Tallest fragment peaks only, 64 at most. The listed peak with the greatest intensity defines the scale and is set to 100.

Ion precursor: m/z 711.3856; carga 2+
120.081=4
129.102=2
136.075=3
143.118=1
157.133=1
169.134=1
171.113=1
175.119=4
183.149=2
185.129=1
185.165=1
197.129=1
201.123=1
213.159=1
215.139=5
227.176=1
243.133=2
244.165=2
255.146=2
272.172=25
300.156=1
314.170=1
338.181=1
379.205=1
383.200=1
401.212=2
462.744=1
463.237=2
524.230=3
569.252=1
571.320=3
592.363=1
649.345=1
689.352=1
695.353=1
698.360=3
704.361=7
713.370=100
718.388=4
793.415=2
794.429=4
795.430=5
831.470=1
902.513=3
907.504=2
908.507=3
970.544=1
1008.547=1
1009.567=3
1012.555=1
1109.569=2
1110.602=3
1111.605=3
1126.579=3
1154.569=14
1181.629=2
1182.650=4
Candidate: ELATTISDLVGFR
Chance of being right: 90%
Alternatives: n/a
Elemental formula: C63H104N16O21
Theoretical neutral mass: 1420.7562 Da
Intensity explained: 9%
Fragment ions:
120.08: imm(F)
175.12: y1
215.14: a2
243.13: b2
314.17: b3
379.21: y3
689.35: y6-17
698.36: b7-18
793.42: y7

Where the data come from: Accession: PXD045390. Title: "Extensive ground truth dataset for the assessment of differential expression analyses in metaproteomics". Digest: trypsin. Instrument: Orbitrap Exploris 480; fragmentation: HCD.